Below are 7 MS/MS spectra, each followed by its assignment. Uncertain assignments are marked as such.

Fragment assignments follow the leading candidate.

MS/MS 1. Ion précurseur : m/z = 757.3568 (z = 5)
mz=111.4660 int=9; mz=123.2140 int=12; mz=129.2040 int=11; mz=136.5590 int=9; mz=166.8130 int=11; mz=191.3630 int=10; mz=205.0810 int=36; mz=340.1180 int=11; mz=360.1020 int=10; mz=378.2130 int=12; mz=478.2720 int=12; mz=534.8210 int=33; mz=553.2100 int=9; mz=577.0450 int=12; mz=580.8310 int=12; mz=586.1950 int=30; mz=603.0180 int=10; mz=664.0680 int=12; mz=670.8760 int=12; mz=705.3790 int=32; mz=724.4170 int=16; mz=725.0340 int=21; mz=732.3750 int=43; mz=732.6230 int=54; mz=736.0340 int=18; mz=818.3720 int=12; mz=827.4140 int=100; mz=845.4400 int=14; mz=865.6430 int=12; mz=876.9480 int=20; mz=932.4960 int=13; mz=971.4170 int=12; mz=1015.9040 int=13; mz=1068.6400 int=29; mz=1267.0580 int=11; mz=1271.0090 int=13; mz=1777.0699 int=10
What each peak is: 205.0810 y2 | 360.1020 int DED | 534.8210 b7 2+ | 586.1950 int PEDED | 705.3790 b10 2+ | 827.4140 b12 2+ | 876.9480 b13 2+ | 1068.6400 b7
Candidate peptides:
1) (itraq8)-LIEHTGLPEDEDVPAK(itraq8)DES(ph)PDTSDAEVDA (confidence 45%)
2) (itraq8)-LIEHTGLPEDEDVPAK(itraq8)DESPDTS(ph)DAEVDA (confidence 10%)
3) (itraq8)-LIEHTGLPEDEDVPAK(itraq8)DESPDT(ph)SDAEVDA (confidence 5%)
4) other (confidence 40%)
Same sequence; the site is what is uncertain.

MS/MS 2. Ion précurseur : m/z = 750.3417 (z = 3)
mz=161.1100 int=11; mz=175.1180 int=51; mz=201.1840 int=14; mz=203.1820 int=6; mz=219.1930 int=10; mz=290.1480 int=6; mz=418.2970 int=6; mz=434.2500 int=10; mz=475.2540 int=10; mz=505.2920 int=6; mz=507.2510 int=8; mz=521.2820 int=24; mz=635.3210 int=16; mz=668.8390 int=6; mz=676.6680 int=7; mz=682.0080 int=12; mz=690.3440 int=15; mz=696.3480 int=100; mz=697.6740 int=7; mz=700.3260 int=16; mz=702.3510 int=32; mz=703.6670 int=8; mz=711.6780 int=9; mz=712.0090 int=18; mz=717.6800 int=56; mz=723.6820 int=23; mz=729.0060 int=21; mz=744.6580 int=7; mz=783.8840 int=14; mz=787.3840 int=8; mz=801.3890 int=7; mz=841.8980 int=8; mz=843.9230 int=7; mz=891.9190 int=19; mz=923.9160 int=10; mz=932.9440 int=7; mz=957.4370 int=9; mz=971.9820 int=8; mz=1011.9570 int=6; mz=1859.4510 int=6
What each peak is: 175.1180 y1 | 290.1480 y2 | 507.2510 y8-H3PO4 2+ | 521.2820 b2 | 635.3210 b3 | 717.6800 p-H3PO4 3+ | 729.0060 p-CH4SO 3+ | 744.6580 p-NH3 3+ | 801.3890 b12-H3PO4 2+
Candidate peptides:
1) (itraq8)-TDNVSTTDRS(ph)THLM(ox)DR (confidence 55%)
2) (itraq8)-TDNVSTTDRST(ph)HLM(ox)DR (confidence 25%)
3) (itraq8)-TDNVS(ph)TTDRSTHLM(ox)DR (confidence 5%)
4) other (confidence 15%)
Same sequence; the site is what is uncertain.
Protein's organism: Phaeodactylum tricornutum

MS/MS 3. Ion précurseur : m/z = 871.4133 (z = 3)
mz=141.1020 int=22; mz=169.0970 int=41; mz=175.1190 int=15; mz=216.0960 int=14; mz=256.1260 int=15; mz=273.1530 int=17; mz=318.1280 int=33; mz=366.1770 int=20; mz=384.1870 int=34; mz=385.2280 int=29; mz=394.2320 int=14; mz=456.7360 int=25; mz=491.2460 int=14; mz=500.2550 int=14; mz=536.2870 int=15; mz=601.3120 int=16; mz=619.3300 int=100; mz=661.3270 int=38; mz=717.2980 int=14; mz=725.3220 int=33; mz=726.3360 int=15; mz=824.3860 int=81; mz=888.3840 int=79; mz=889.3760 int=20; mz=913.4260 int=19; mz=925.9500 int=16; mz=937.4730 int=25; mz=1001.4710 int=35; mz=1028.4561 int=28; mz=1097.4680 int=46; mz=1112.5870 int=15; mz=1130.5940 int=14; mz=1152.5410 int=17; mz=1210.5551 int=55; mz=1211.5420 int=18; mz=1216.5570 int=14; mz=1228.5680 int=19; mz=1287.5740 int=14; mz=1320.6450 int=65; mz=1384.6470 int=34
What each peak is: 141.1020 int PA-CO | 169.0970 int PA | 175.1190 y1 | 216.0960 int SQ | 256.1260 int PAS | 384.1870 int PASQ | 619.3300 b4-H3PO4 | 661.3270 y7-CH4SO | 725.3220 y7 | 824.3860 y8-CH4SO | 888.3840 y8 | 913.4260 b6 | 937.4730 y9-CH4SO | 1001.4710 y9 | 1028.4561 b7 | 1097.4680 b8-H2O | 1130.5940 b9-H3PO4 | 1210.5551 b9-H2O | 1216.5570 y11 | 1228.5680 b9 | 1320.6450 y13-CH4SO | 1384.6470 y13
Candidate peptides:
1) (itraq8)-SGST(ph)PVDSLPASQIYGSM(ox)TTGR (confidence 80%)
2) (itraq8)-SGS(ph)TPVDSLPASQIYGSM(ox)TTGR (confidence 5%)
3) other (confidence 15%)
Same sequence; the site is what is uncertain.
Protein's organism: Phaeodactylum tricornutum

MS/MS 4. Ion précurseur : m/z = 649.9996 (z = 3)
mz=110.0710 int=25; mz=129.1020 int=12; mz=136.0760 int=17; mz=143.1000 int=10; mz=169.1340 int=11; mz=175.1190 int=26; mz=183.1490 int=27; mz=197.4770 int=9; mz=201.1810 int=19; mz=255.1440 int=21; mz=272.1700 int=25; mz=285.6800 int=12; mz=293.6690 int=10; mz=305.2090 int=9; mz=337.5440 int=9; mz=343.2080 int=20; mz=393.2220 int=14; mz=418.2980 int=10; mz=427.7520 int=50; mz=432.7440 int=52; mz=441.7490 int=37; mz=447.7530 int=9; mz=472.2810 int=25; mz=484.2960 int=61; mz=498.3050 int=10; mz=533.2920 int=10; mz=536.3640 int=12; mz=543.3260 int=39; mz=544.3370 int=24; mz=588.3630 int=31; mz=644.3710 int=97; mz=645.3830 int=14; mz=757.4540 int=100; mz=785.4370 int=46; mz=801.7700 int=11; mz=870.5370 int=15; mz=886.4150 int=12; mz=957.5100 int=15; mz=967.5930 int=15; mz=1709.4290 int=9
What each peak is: 175.1190 y1 | 255.1440 y2-NH3 | 272.1700 y2 | 305.2090 intact tag | 472.2810 y4 | 484.2960 y9 2+ | 543.3260 y5 | 544.3370 b2-H3PO4 | 644.3710 y6 | 645.3830 b3-H3PO4 | 757.4540 y7 | 870.5370 y8 | 967.5930 y9
Candidate peptides:
1) (ac)-S(ph)K(itraq8)TAS(ph)PILTASLPR (confidence 75%)
2) (ac)-SK(itraq8)T(ph)AS(ph)PILTASLPR (confidence 20%)
Same sequence; the site is what is uncertain.
Protein's organism: Phaeodactylum tricornutum

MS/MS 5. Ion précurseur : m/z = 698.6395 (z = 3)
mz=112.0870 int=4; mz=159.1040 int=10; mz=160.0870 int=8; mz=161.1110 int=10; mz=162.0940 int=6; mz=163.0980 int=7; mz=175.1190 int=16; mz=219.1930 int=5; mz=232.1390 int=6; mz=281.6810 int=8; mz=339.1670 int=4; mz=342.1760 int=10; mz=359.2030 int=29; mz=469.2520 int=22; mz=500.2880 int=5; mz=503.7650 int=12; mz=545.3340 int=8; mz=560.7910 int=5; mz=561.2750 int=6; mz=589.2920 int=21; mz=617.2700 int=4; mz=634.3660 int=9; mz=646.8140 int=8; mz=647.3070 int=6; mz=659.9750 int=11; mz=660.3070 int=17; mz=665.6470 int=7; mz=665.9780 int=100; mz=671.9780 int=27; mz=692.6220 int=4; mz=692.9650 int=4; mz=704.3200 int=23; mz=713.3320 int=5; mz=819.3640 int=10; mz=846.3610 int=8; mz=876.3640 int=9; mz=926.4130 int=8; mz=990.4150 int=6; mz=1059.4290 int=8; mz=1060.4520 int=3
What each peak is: 112.0870 Imm-R-NH3 | 175.1190 y1 | 281.6810 b2 2+ | 342.1760 y3-NH3 | 359.2030 y3 | 469.2520 b5 2+ | 503.7650 b6-H3PO4 2+ | 545.3340 b2-NH3 | 560.7910 b7-H3PO4 2+ | 589.2920 y5 | 646.8140 b9-H3PO4 2+ | 665.9780 p-H3PO4 3+ | 692.9650 p-NH3 3+ | 704.3200 y6 | 819.3640 y7 | 876.3640 y8 | 990.4150 y9 | 1059.4290 y10-H3PO4
Candidate peptides:
1) (itraq8)-TRPYDS(ph)NGDDTEPSR (confidence 99%)
Calculated monoisotopic mass: 2092.9006 Da
Protein's organism: Phaeodactylum tricornutum

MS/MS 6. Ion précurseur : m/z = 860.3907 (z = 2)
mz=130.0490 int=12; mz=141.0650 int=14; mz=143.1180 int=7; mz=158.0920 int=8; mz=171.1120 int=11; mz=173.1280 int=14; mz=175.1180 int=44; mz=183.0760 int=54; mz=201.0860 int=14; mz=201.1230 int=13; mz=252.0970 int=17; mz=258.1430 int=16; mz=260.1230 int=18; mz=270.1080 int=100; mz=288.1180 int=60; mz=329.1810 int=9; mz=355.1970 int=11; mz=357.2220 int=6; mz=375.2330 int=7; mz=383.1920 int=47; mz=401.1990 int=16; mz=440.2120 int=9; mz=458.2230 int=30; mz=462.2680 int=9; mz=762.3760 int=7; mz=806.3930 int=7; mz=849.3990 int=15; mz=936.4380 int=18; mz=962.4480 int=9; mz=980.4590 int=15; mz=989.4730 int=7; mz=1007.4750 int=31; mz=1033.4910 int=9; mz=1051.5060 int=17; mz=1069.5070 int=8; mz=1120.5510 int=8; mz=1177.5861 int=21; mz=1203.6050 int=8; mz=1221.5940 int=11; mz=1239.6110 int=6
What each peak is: 130.0490 b1 | 143.1180 int LG-CO | 158.0920 y1-NH3 | 171.1120 int LG | 173.1280 int SL-CO | 175.1180 y1 | 183.0760 b2-H2O | 201.0860 b2 | 201.1230 int SL | 258.1430 int SLG | 260.1230 a3 | 270.1080 b3-H2O | 288.1180 b3 | 329.1810 int ASLG | 357.2220 y3-H2O | 375.2330 y3 | 383.1920 b4-H2O | 401.1990 b4 | 440.2120 b5-H2O | 458.2230 b5 | 462.2680 y4 | 806.3930 y8-H3PO4 | 980.4590 y10-H3PO4 | 1051.5060 y11-H3PO4 | 1221.5940 y13-H3PO4
Candidate peptides:
1) (ac)-SASLGIASSS(ph)TSSSSLR (confidence 30%)
2) (ac)-SASLGIASSSTS(ph)SSSLR (confidence 20%)
3) (ac)-SASLGIASSSTSS(ph)SSLR (confidence 15%)
4) (ac)-SASLGIASSST(ph)SSSSLR (confidence 15%)
5) other (confidence 20%)
Same sequence; the site is what is uncertain.

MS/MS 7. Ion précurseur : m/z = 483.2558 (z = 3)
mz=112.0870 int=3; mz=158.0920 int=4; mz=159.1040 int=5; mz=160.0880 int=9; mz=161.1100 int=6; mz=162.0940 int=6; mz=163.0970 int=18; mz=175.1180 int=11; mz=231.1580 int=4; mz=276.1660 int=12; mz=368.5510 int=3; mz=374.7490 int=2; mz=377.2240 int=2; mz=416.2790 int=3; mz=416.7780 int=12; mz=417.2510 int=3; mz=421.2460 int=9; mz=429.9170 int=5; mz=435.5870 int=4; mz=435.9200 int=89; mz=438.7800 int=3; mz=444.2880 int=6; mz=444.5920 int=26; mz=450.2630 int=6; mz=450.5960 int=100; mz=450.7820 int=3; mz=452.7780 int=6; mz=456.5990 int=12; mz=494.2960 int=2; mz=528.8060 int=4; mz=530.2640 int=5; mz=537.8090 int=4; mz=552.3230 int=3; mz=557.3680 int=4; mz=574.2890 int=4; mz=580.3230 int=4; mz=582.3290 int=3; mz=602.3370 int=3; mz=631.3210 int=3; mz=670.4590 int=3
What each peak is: 112.0870 Imm-R-NH3 | 158.0920 y1-NH3 | 175.1180 y1 | 231.1580 b1 2+ | 276.1660 y2 | 450.5960 p-H3PO4 3+ | 452.7780 b6 2+ | 494.2960 b7-H3PO4 2+ | 537.8090 b8-H3PO4 2+ | 557.3680 b2-NH3 | 574.2890 y6-H3PO4
Candidate peptides:
1) (itraq8)-RLTTGAT(ph)STR (confidence 55%)
2) (itraq8)-RLTTGATS(ph)TR (confidence 40%)
Same sequence; the site is what is uncertain.
Protein's organism: Phaeodactylum tricornutum

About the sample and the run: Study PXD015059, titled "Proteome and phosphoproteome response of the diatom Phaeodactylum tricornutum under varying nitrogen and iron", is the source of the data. The biological material was derived from Phaeodactylum tricornutum. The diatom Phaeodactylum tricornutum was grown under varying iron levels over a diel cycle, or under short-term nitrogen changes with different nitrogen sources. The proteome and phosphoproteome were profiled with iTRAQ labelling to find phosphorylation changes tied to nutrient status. The peptides come from proteins digested with trypsin. The spectra were recorded on LTQ Orbitrap Velos.